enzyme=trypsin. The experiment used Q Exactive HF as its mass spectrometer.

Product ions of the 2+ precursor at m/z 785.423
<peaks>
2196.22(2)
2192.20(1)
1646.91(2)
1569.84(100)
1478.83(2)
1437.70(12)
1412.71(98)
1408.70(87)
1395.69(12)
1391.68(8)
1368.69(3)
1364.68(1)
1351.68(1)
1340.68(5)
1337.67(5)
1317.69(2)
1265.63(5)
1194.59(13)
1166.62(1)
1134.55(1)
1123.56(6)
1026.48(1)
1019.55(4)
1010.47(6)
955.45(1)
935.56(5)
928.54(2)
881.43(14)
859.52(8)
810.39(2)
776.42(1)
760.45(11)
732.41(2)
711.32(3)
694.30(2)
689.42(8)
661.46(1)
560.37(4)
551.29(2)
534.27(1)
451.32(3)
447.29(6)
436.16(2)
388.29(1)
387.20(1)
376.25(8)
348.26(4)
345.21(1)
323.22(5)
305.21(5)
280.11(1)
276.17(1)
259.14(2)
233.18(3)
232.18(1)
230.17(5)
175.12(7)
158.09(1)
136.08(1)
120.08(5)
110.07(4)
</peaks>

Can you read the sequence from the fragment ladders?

For the precursor at m/z 785.423 in charge state 2+, the neutral mass is 1568.831 Da.

Take water plus a proton (19.018) as the start and read the y series from the C-terminus:
y1 175.12: +156.10 = R
y2 276.17: +101.05 = T
y4 551.29: +275.12 = possibly F + Q
y5 711.32: +160.03 = C(+57.02)
y6 810.39: +99.07 = V
y7 881.43: +71.04 = A
y8 1010.47: +129.04 = E
y9 1123.56: +113.09 = L/I
y10 1194.59: +71.03 = A
Going from the last y ion to the whole peptide (MH+): 375.25 = A with the terminal +304.21

For the b series, read from the N-terminus and start from a proton (1.007):
b1 376.25: +375.24 = A with the terminal +304.21
b2 447.29: +71.04 = A
b3 560.37: +113.08 = L/I
b4 689.42: +129.05 = E
b5 760.45: +71.03 = A
b6 859.52: +99.07 = V
b7 1019.55: +160.03 = C(+57.02)
b8 1166.62: +147.07 = F
From the last b ion to the whole peptide (MH+ - H2O): 385.21 = residues not identified by this step

Between the cleavages of b 1166.62 and y 276.17, by the precursor mass: 128.06 = Q

We match the spectrum to (tmtpro)-AALEAVC(cam)FQTR, calculated mass 1568.831 Da. Caveat: nothing in these steps tells L from I.

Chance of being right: 0.99
Peak labels:
mz,ion
120.08,imm(F)
158.09,y1-NH3
175.12,y1
259.14,y2-NH3
276.17,y2
305.21,intact tag
348.26,a1
376.25,b1
387.20,y3-NH3
436.16,internal C(cam)FQ
447.29,b2
534.27,y4-NH3
551.29,y4
560.37,b3
689.42,b4
694.30,y5-NH3
711.32,y5
760.45,b5
776.42,p-H2O²⁺
810.39,y6
859.52,b6
881.43,y7
1010.47,y8
1019.55,b7
1123.56,y9
1166.62,b8
1194.59,y10
1569.84,p